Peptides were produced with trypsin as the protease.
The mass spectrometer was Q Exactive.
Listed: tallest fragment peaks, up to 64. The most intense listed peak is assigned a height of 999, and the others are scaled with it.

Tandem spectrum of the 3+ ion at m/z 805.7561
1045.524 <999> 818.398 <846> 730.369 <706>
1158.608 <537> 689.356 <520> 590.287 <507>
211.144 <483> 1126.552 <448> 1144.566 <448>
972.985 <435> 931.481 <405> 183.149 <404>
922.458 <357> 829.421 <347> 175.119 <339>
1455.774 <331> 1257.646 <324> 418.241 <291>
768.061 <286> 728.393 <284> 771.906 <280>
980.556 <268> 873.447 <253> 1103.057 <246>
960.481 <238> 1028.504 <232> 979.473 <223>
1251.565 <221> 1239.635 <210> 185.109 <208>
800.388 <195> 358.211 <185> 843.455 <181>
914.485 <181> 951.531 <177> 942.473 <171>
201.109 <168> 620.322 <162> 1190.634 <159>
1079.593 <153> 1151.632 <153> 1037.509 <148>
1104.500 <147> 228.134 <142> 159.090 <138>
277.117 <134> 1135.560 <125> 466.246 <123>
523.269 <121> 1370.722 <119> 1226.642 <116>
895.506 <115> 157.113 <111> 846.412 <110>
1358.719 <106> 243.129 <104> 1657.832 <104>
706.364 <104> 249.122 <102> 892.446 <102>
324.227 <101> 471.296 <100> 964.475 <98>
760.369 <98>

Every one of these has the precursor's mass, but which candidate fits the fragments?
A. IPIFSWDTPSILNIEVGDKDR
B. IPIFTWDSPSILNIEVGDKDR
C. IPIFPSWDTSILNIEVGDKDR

B, peptide IPIFTWDSPSILNIEVGDKDR.

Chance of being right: 98%
Assignments:
- imm W, 159.090
- y1, 175.119
- a2, 183.149
- y3-NH3²⁺, 201.109
- b2, 211.144
- int LN, 228.134
- int FT, 249.122
- b3, 324.227
- int PIF, 358.211
- y3, 418.241
- y8²⁺, 466.246
- b4, 471.296
- y9²⁺, 523.269
- y5, 590.287
- y6, 689.356
- y13²⁺, 728.393
- int PIFTWD, 760.369
- y20³⁺, 768.061
- y14²⁺, 771.906
- y7-H2O, 800.388
- y7, 818.398
- y15²⁺, 829.421
- b7, 873.447
- y16²⁺, 922.458
- y8, 931.481
- b8-H2O, 942.473
- b8, 960.481
- y17-NH3²⁺, 964.475
- y17²⁺, 972.985
- y9-NH3, 1028.504
- y18-H2O²⁺, 1037.509
- y9, 1045.524
- y19²⁺, 1103.057
- b10-H2O, 1126.552
- b10, 1144.566
- y10, 1158.608
- b11-H2O, 1239.635
- b11, 1257.646
- y12, 1358.719
- b12, 1370.722
- y13, 1455.774
- y15, 1657.832